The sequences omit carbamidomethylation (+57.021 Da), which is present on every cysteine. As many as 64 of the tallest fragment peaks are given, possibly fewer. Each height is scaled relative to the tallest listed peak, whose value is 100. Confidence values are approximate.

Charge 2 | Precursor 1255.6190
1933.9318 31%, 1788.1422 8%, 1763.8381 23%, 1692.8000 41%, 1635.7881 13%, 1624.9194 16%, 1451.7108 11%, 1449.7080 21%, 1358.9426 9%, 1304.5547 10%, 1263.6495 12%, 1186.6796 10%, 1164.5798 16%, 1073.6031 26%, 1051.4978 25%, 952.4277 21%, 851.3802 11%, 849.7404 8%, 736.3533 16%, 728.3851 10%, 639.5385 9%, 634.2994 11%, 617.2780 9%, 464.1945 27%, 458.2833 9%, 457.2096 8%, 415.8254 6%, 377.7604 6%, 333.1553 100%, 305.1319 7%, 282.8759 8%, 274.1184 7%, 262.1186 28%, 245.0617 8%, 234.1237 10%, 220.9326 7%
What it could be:
#1 NFAMIGLAGGEGEVIVTDMDTIEK (0.90)
Mods: none
Calculated mass: 2509.2080 Da
Stretches of unproven order: N1-F2, G10-E11, G12-E13, M19-K24
Fragment assignments: [(234.12, "a2"), (262.12, "b2"), (333.16, "b3"), (464.19, "b4"), (617.28, "b6-NH3"), (634.30, "b6"), (736.35, "y6"), (851.38, "y7"), (952.43, "y8"), (1051.50, "y9"), (1164.58, "y10"), (1263.65, "y11"), (1449.71, "y13"), (1635.79, "y15"), (1692.80, "y16"), (1763.84, "y17"), (1933.93, "y19")]

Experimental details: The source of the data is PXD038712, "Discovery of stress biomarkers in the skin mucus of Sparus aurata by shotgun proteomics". Material from Sparus aurata was analysed. The peptides come from proteins digested with trypsin. MS used: Q Exactive.